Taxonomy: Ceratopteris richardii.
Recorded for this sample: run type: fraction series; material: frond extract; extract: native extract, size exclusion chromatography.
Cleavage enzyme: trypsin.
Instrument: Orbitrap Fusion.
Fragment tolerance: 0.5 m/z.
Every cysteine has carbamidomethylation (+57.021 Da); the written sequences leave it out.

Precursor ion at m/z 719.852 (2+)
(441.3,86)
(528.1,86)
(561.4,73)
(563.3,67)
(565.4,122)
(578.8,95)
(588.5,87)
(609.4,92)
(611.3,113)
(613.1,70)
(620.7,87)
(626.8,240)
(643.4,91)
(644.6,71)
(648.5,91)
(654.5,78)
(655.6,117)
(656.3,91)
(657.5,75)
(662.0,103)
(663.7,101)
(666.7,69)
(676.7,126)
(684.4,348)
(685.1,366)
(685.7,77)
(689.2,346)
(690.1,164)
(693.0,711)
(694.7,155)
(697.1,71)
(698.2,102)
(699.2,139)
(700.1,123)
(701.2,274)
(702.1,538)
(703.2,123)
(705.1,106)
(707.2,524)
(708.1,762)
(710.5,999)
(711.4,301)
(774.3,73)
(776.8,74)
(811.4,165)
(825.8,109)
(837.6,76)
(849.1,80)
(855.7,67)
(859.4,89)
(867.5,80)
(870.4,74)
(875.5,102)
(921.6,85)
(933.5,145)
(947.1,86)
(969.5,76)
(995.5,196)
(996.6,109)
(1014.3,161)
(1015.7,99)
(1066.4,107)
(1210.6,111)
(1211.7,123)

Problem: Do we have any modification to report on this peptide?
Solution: Negative.

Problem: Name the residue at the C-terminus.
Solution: Arginine, R.

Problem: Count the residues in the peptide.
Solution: It has 13 residues.

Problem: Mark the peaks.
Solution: y5 = 561.4; y11^2+ = 626.8; precursor-18^2+ = 710.5; y7 = 837.6; y9 = 995.5; y9 M+1 = 996.6; y10 = 1066.4

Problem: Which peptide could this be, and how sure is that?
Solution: DAWAGTFESVISR, probability 98%

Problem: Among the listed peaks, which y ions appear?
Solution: y5, y7, y9, y10 and y11.

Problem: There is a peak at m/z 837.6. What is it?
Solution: Peak m/z 837.6 -> y7: the last 7 residues (FESVISR), charge 1+.

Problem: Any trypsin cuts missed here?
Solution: None were missed.